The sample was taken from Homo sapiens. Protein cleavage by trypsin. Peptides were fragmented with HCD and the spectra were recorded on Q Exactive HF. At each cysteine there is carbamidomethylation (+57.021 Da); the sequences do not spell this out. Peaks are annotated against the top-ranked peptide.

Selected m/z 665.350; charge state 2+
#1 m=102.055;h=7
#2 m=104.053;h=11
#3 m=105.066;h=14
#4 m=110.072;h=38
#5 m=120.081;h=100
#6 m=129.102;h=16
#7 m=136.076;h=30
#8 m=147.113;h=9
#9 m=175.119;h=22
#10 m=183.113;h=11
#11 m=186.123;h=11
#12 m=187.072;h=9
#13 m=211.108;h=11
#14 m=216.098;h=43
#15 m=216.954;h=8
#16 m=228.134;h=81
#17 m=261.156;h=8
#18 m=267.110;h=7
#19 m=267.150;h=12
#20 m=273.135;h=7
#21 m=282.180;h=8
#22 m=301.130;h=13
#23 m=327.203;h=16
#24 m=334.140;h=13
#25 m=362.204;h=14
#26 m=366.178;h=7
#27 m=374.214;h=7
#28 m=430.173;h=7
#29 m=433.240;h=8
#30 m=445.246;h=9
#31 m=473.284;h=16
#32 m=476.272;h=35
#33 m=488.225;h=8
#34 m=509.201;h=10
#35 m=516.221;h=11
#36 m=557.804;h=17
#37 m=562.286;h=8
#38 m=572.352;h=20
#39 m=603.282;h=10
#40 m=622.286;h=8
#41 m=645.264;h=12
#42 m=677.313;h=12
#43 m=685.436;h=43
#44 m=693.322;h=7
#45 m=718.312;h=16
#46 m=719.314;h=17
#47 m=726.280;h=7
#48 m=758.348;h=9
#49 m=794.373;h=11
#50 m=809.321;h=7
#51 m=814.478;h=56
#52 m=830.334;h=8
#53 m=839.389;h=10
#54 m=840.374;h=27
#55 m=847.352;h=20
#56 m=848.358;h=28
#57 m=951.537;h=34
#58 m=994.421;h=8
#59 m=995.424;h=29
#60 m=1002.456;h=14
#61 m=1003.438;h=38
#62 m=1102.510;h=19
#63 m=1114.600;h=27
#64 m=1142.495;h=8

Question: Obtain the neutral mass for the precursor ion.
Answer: The value is 1328.685 Da, the product of (m/z − 1.00728) and 2.

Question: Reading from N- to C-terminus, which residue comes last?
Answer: Residue: arginine (R).

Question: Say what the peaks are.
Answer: y1 175.119, y3 374.214, y4 473.284, y5 572.352, y6 685.436, y7 814.478, y8 951.537, y8++ 476.272, y9 1114.600, y9++ 557.804, b2 216.098, b4 516.221, b5 645.264, b6 758.348, a4 488.225, int VVQ 327.203, int YHE 430.173, Imm-E 102.055, Imm-H 110.072, Imm-Y 136.076

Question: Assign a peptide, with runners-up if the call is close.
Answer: SQYHELVVQAR
Conf.: 0.99

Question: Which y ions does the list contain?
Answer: y1, y3, y4, y5, y6, y7, y8 and y9.

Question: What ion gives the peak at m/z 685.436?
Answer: The signal at m/z 685.436 corresponds to y6, namely the last 6 residues (LVVQAR), charge 1+.

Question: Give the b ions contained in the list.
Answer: b2, b4, b5 and b6.